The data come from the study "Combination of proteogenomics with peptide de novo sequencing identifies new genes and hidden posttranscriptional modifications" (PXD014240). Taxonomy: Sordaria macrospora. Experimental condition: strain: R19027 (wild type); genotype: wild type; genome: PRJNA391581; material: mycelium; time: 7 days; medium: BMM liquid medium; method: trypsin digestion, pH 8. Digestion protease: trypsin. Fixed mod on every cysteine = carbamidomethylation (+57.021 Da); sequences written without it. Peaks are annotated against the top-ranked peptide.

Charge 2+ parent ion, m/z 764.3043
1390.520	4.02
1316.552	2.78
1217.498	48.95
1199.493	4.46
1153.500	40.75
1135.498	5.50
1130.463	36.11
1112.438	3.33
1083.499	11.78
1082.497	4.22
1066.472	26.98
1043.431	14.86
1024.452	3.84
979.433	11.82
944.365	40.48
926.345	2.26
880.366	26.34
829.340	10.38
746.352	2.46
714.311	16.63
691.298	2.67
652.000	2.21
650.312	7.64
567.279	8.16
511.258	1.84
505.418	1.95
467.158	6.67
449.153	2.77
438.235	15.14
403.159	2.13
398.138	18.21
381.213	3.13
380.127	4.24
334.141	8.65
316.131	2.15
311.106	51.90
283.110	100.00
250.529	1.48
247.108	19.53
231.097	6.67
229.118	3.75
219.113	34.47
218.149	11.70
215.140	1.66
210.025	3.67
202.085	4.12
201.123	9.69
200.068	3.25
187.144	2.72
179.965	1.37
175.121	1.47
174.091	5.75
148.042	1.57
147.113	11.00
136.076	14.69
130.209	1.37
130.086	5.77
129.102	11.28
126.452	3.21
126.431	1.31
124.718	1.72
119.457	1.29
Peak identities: 129.102 = y(1)-H2O; 130.086 = y(1)-NH3; 136.076 = Imm-Y; 147.113 = y(1); 201.123 = y(2)-NH3; 218.149 = y(2); 247.108 = b(2)-CH4SO; 283.110 = a(2); 311.106 = b(2); 334.141 = b(3)-CH4SO; 380.127 = b(3)-H2O; 381.213 = y(3); 398.138 = b(3); 438.235 = y(4); 467.158 = b(4)-H2O; 567.279 = y(5); 650.312 = y(6)-CH4SO; 714.311 = y(6); 829.340 = y(7); 880.366 = y(8)-CH4SO; 944.365 = y(8); 979.433 = y(9)-CH4SO; 1043.431 = y(9); 1066.472 = y(10)-CH4SO; 1130.463 = y(10); 1153.500 = y(11)-CH4SO; 1199.493 = y(11)-H2O; 1217.498 = y(11)
Leading candidate: M(ox)YSSVDDM(ox)EGYAK
Certainty: 99%
Modified residues: oxidation on M1 and oxidation on M8; Formula: C63H94N14O26S2; Share of listed intensity explained: 81%; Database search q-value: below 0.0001; From protein: beta-galactosidase (SMACR_06980, A0A8S8ZLJ7); Location: 489-501; Protein's organism: Sordaria macrospora; Order not shown by the fragments: M1-Y2